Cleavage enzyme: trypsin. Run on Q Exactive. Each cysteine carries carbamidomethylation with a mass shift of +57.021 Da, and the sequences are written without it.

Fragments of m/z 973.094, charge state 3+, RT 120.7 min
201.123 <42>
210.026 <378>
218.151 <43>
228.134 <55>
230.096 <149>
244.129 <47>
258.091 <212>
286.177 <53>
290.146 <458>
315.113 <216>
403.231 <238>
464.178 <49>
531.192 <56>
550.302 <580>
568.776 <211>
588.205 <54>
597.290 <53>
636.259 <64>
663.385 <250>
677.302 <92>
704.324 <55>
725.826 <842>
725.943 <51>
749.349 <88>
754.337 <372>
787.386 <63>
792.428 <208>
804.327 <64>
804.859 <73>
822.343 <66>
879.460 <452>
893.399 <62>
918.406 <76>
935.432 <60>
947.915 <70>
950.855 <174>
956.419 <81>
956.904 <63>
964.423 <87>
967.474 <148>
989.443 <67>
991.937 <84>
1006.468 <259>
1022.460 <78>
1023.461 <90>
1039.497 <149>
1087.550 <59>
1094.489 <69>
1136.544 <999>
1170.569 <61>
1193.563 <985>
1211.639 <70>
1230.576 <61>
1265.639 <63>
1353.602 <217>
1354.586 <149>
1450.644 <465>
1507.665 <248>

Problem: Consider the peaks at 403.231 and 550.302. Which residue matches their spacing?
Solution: The match is phenylalanine (F): gap 147.071, residue mass 147.068.

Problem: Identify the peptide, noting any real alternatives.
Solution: IATSDNFWAMGDTGPCGPCSEIFIDR, probability 0.99

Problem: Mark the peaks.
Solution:
230.096,internal-PC-CO
258.091,internal-PC
286.177,b3+
290.146,y2+
315.113,internal-GPC
403.231,y3+
464.178,internal-SDNF
550.302,y4+
568.776,y9++
597.290,y10++
663.385,y5+
677.302,y11++
725.826,y12++
749.349,b7+
754.337,y13++
792.428,y6+
804.859,y14++
879.460,y7+
918.406,b8-NH3+
935.432,b8+
956.419,y17++
989.443,b9-NH3+
991.937,y18++
1006.468,b9+
1022.460,y8-NH3+
1023.461,y8-NH3+ M+1
1039.497,y8+
1136.544,y9+
1193.563,y10+
1353.602,y11+
1450.644,y12+
1507.665,y13+

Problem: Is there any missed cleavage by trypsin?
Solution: No.

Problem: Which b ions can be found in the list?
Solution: b3, b7, b8 and b9.

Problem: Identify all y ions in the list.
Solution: y2, y3, y4, y5, y6, y7, y8, y9, y10, y11, y12, y13, y14, y17 and y18.